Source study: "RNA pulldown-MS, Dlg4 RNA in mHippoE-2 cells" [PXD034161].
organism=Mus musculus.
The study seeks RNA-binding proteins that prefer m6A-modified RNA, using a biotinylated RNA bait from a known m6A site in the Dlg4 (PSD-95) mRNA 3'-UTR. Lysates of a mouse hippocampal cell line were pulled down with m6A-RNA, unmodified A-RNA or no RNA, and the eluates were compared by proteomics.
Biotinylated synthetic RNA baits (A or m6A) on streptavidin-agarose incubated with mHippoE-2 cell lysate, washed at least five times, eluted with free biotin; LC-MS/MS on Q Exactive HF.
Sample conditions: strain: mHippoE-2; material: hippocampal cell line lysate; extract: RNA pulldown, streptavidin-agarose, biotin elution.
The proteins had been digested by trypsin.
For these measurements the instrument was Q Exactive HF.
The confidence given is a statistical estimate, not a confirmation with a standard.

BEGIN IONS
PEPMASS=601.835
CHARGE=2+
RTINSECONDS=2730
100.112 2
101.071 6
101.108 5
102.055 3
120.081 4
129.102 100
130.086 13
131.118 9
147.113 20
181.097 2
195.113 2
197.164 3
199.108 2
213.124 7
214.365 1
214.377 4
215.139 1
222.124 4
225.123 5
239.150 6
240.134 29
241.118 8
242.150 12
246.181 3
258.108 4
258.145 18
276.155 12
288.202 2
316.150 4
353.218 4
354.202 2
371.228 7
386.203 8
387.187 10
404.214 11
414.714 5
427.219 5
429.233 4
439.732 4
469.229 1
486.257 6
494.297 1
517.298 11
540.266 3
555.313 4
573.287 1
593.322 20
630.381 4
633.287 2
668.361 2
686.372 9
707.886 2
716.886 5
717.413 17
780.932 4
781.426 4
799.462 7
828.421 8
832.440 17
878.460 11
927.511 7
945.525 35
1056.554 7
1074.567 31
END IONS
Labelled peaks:
147.11 → y1 +K
276.16 → y2 +E
404.21 → y3 +Q
517.30 → y4 +L
630.38 → y5 +L
717.41 → y6 +S
832.44 → y7 +D
945.53 → y8 +L
1074.57 → y9 +E
258.15 → b2 +KE
371.23 → b3 +L
486.26 → b4 +D
573.29 → b5 +S
686.37 → b6 +L
799.46 → b7 +L
927.51 → b8 +Q
1056.55 → b9 +E
129.10 → y1-H2O
130.09 → y1-NH3
386.20 → y3-H2O
387.19 → y3-NH3
240.13 → b2-H2O
241.12 → b2-NH3
353.22 → b3-H2O
354.20 → b3-NH3
469.23 → b4-NH3
668.36 → b6-H2O
101.11 → a1
593.32 → parent-NH3++
242.15 → int(LQ)
258.11 → int(QE)
316.15 → int(LDS)
429.23 → int(LDSL)
101.07 → imm. Q
102.06 → imm. E
Candidate peptides:
#1 KELDSLLQEK (near certain, 99%)
Modifications: none
Calculated mass: 1201.6554 Da
Share of listed intensity explained: 80%
Backbone bonds with an ion: 9 of 9
Protein: ATP-dependent DNA/RNA helicase DHX36 (Dhx36, Q8VHK9)
Residues: 944-953
Neutral mass: 1201.655 Da
Residues the ladder does not order: none